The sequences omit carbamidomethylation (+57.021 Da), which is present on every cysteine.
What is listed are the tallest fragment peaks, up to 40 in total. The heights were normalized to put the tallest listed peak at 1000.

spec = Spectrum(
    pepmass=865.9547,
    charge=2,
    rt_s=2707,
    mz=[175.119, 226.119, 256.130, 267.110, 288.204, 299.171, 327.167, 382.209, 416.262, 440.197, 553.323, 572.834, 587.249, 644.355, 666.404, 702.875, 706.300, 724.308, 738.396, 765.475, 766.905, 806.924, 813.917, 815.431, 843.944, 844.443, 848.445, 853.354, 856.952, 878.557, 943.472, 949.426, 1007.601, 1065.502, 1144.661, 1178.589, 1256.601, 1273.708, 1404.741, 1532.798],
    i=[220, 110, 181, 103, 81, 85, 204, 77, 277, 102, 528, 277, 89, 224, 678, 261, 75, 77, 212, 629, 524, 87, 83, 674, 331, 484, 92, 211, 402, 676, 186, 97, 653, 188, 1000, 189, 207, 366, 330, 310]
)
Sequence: TPGAMEHELVLHQLR 99%
Elemental formula: C75H123N23O22S; Calculated monoisotopic mass: 1729.8934 Da; Mass error: +0.9 ppm; Stretches of unproven order: none
Fragment assignments:
* 175.119 = y1
* 226.119 = int. PGA
* 256.130 = b3
* 267.110 = int. EH
* 288.204 = y2
* 299.171 = a4
* 327.167 = b4
* 416.262 = y3
* 440.197 = b5-H2O
* 553.323 = y4
* 572.834 = y9(2+)
* 587.249 = b6
* 666.404 = y5
* 702.875 = y11(2+)
* 706.300 = b7-H2O
* 724.308 = b7
* 738.396 = y12(2+)
* 765.475 = y6
* 766.905 = y13(2+)
* 806.924 = y14-NH3(2+)
* 815.431 = y14(2+)
* 853.354 = b8
* 856.952 = p-H2O(2+)
* 878.557 = y7
* 1007.601 = y8
* 1065.502 = b10
* 1144.661 = y9
* 1178.589 = b11
* 1273.708 = y10
* 1404.741 = y11
* 1532.798 = y13

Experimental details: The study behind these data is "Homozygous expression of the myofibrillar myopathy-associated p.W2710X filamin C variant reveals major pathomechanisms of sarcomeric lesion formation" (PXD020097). The origin of the sample is Mus musculus. The study examines homozygous knock-in mice carrying the myofibrillar myopathy-associated filamin C p.W2711X truncation to uncover mechanisms of sarcomeric lesion formation. Type I and type II fibers were laser-microdissected from soleus muscle of homozygous and wild-type mice and compared by label-free spectral-counting proteomics. Sample details: material: soleus muscle fiber sarcoplasm, laser-microdissected; extract: tryptic digest. For digestion, trypsin was used. The data come from Q Exactive.